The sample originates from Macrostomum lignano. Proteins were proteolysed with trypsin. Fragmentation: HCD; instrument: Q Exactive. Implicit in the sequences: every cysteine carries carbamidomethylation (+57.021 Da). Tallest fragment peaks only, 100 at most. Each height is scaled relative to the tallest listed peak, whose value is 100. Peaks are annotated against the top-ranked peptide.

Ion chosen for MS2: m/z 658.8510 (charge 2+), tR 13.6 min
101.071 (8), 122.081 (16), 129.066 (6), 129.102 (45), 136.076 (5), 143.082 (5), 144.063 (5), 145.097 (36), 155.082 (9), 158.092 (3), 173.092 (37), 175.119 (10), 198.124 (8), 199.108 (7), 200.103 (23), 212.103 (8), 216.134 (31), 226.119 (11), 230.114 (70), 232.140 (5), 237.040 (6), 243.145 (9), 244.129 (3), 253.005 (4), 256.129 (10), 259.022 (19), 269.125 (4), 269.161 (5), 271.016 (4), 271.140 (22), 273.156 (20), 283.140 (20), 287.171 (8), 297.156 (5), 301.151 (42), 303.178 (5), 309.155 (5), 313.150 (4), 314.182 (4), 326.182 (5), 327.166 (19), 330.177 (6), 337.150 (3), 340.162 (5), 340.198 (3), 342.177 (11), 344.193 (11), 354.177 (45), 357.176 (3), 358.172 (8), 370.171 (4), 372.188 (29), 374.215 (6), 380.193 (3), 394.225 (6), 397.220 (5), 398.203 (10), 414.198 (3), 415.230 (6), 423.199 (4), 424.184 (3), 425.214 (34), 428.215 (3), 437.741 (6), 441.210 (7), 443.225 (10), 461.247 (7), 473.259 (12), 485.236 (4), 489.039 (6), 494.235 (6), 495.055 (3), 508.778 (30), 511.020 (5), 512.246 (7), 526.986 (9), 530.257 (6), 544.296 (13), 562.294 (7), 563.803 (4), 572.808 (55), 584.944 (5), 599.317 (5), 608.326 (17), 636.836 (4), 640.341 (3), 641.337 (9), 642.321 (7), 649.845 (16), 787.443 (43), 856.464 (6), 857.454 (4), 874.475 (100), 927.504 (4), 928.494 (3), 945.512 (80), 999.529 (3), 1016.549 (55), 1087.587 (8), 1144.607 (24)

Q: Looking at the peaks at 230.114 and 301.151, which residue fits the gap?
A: Gap: 71.037 | Match: alanine (A) | Residue mass: 71.037

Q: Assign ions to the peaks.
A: 101.07 (AG-CO internal), 129.07 (AG internal), 143.08 (AA internal), 145.10 (a(2)), 155.08 (b(2)-H2O), 158.09 (y(1)-NH3), 173.09 (b(2)), 175.12 (y(1)), 198.12 (SK-H2O internal), 199.11 (PT internal), 200.10 (AGA internal), 212.10 (b(3)-H2O), 216.13 (SK internal), 230.11 (b(3)), 232.14 (y(2)), 269.16 (ASK-H2O internal), 271.14 (AGAA internal), 273.16 (a(4)), 283.14 (b(4)-H2O), 287.17 (ASK internal), 301.15 (b(4)), 303.18 (y(3)), 330.18 (y(7)^2+), 344.19 (a(5)), 354.18 (b(5)-H2O), 357.18 (PTSA internal), 372.19 (b(5)), 374.22 (y(4)), 394.23 (y(8)^2+), 415.23 (a(6)), 425.21 (b(6)-H2O), 428.22 (PTSAA internal), 437.74 (y(9)^2+), 443.23 (b(6)), 461.25 (y(5)), 473.26 (y(10)^2+), 485.24 (PTSAAG internal), 508.78 (y(11)^2+), 512.25 (b(7)-H2O), 530.26 (b(7)), 544.30 (y(12)^2+), 562.29 (y(6)), 563.80 (y(13)-H2O^2+), 572.81 (y(13)^2+), 599.32 (y(14)-H2O^2+), 608.33 (y(14)^2+), 640.34 (b(8)-H2O), 642.32 (y(7)-NH3), 649.85 (prec-H2O^2+), 787.44 (y(8)), 857.45 (y(9)-NH3), 874.48 (y(9)), 927.50 (y(10)-H2O), 928.49 (y(10)-NH3), 945.51 (y(10)), 999.53 (y(11)-NH3), 1016.55 (y(11)), 1087.59 (y(12)), 1144.61 (y(13))

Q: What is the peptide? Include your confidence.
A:
1. TAGAAASKPTSAAGR (0.99)

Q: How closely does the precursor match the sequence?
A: The computed m/z is 658.8495; the error is therefore +2.3 ppm.